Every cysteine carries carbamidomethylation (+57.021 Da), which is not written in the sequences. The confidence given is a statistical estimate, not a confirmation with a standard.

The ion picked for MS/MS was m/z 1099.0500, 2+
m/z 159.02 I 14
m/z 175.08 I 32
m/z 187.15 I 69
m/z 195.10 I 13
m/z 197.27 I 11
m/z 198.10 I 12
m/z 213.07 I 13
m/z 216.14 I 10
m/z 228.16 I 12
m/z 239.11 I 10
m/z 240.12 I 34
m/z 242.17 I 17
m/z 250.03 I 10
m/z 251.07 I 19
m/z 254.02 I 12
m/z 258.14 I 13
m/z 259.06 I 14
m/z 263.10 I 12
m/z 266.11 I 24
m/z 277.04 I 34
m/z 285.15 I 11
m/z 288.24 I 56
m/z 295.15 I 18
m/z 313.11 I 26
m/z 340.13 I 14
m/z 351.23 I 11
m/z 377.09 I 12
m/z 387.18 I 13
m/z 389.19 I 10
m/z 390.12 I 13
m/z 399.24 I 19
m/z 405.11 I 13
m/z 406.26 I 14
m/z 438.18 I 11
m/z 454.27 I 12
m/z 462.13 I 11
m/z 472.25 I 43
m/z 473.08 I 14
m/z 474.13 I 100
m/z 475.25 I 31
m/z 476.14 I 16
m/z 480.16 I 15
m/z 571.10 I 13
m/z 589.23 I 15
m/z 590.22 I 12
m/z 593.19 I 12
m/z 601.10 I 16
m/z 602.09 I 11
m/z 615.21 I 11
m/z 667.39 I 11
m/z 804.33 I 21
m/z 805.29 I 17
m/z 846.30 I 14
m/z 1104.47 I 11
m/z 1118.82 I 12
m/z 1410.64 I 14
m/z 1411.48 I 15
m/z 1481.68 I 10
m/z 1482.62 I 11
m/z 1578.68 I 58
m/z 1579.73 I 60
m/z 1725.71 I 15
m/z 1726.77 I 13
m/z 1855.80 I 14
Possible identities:
1. TIKEFPAGSYLWSQDGEIR (confidence 0.99)
Chemical formula: C100H149N25O31; Theoretical neutral mass: 2196.0851 Da; Matched intensity: 51%; Bond coverage: 9 of 18; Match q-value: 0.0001; Protein match: Asparagine synthetase B [glutamine-hydrolyzing] (asnB, P22106); Organism: Escherichia coli; Observed mass: 2196.085 Da
Annotation:
| m/z | ion |
|---|---|
| 159.02 | imm. W |
| 175.08 | y1 |
| 187.15 | a2 |
| 198.10 | b2-NH3 |
| 288.24 | y2 |
| 399.24 | y3-H2O |
| 454.27 | b4-H2O |
| 472.25 | b4 |
| 473.08 | b4 isotope |
| 474.13 | y4 |
| 475.25 | y4 isotope |
| 589.23 | y5 |
| 804.33 | y7 |
| 1410.64 | y12 |
| 1411.48 | y12 isotope |
| 1481.68 | y13 |
| 1482.62 | y13 isotope |
| 1578.68 | y14 |
| 1579.73 | y14 isotope |
| 1725.71 | y15 |
| 1726.77 | y15 isotope |

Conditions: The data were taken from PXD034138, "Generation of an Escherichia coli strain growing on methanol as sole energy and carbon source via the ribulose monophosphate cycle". Species: Escherichia coli. The study compares the proteome of an ancestral methanol-dependent Escherichia coli strain (BW25113 ΔfrmA ΔtpiA expressing mdh, hps and phi) grown on methanol plus pyruvate with that of an evolved synthetic methylotroph grown on methanol alone. Five biological replicate cultures per strain were harvested at mid-exponential phase and analysed by label-free proteomics. Sample details: material: cells. Enzyme used for proteolysis: trypsin. Spectrometer: Orbitrap Fusion Lumos. Fragments were measured at unit resolution, so match them within 0.5 m/z.